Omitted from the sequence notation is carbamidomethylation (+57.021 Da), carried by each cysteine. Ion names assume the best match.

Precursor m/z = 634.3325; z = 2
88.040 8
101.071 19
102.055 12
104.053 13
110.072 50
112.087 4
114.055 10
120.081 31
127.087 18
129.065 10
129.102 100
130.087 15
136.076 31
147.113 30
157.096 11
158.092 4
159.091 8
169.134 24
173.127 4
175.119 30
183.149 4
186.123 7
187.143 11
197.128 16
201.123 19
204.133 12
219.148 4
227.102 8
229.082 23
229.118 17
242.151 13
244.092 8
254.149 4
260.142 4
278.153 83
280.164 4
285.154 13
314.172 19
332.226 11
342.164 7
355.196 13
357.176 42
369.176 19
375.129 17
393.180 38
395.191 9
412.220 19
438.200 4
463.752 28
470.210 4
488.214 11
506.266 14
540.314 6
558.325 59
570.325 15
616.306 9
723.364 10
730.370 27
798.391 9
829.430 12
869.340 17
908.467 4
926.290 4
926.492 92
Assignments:
147.113,y1
204.133,y2
332.226,y3
558.325,y5
730.370,y7
829.430,y8
926.492,y9
463.752,y9++
114.055,b1
229.082,b2
342.164,b3
129.102,y1-H2O
130.087,y1-NH3
186.123,y2-H2O
540.314,y5-H2O
357.176,y7-NH3++
314.172,a3
254.149,internal PVG
355.196,internal PEK
369.176,internal PVGD
412.220,internal PEKG
88.040,imm(D)
102.055,imm(E)
Proposed peptides:
#1 (+42.01)-ADIPVGDPEKGK: 99%
Modifications: acetylation on the N-terminus
Molecular formula: C55H90N14O20
Intensity explained: 48%
Bonds covered: 9 of 11
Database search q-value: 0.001
Protein: Cytochrome c domain-containing protein (DPMN_149556, A0A9D4FHL8)
Species: Dreissena polymorpha
Precursor neutral mass: 1266.650 Da
Residues the ladder does not order: G6-D7, P8-E9

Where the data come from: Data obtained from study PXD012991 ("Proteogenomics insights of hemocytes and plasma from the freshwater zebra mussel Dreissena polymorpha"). Sampled organism(s): Dreissena polymorpha. The digesting enzyme was trypsin. Recorded on Q Exactive.